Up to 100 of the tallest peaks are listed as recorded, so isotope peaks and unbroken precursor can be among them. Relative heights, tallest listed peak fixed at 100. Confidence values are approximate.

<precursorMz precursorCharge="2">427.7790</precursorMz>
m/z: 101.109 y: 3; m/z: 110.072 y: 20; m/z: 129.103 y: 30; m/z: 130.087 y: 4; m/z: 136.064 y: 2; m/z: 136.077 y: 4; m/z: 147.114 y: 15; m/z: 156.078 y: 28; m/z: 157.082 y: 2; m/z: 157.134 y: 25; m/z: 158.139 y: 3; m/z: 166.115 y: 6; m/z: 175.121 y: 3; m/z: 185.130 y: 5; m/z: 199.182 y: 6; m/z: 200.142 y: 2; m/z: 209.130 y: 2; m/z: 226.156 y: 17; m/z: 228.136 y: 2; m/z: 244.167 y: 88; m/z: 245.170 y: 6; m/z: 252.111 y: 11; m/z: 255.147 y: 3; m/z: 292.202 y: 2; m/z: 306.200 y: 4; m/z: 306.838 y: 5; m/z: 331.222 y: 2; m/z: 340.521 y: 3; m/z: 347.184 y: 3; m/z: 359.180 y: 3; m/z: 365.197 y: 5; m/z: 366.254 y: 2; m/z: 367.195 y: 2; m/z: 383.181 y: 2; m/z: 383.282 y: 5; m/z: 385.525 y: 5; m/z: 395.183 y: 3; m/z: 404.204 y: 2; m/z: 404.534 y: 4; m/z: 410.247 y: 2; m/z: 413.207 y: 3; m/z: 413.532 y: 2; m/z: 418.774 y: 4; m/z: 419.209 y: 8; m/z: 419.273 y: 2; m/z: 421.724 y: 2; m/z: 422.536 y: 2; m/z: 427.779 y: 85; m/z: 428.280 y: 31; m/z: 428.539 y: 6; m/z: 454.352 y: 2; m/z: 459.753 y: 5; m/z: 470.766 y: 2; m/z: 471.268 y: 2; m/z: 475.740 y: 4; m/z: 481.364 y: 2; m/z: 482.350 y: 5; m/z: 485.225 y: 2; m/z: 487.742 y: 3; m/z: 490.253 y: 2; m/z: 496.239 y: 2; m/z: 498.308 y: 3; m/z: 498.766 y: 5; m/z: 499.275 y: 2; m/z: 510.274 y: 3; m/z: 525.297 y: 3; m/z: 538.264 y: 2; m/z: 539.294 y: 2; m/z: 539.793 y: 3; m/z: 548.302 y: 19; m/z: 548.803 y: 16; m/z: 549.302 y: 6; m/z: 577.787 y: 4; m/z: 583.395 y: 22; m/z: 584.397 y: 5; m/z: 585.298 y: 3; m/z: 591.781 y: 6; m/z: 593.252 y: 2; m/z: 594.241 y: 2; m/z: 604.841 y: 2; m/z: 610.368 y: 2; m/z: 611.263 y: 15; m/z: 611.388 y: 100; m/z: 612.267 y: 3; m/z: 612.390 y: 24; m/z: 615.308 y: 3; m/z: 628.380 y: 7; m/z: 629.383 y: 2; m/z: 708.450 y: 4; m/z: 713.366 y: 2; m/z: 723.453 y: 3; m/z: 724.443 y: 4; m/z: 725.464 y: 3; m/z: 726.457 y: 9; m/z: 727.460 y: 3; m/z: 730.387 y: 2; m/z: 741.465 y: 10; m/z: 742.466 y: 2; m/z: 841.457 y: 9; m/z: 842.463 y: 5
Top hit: IIRVEPK
Confidence: 0.98
Other possibilities: none close
Mods: none | Molecular formula: C39H71N11O10 | Calculated monoisotopic mass: 853.5385 Da | Precursor mass error: +5.7 ppm | Matched intensity: 59% | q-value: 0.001 | Observed mass: 853.543 Da | Residues the ladder does not order: none
What each peak is: immonium K (101.109); y1-H2O (129.103); y1-NH3 (130.087); y1 (147.114); a2 (199.182); y2-H2O (226.156); y2 (244.167); y2 M+1 (245.170); b5++ (306.200); b3-NH3 (366.254); b3 (383.282); precursor-H2O++ (418.774); precursor-H2O++ M+1 (419.273); precursor++ (427.779); precursor++ M+1 (428.280); a4 (454.352); b4 (482.350); int. IRVE (498.308); a5 (583.395); a5 M+1 (584.397); y5-H2O (610.368); b5 (611.388); b5 M+1 (612.390); y5 (628.380); y5 M+1 (629.383); b6 (708.450); y6-H2O (723.453); y6-NH3 (724.443); y6 (741.465); y6 M+1 (742.466)

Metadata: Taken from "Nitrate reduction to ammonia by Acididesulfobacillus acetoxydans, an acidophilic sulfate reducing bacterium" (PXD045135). The sample originates from Acididesulfobacillus acetoxydans. Conditions of this sample: strain: DSM 29876; material: cells; medium: anoxic basal medium with glycerol and yeast extract; time: mid-exponential phase; treatment: sulfate as electron acceptor (20 mM sulfate). Proteolytic enzyme: trypsin. Setup: Orbitrap Exploris 480, HCD.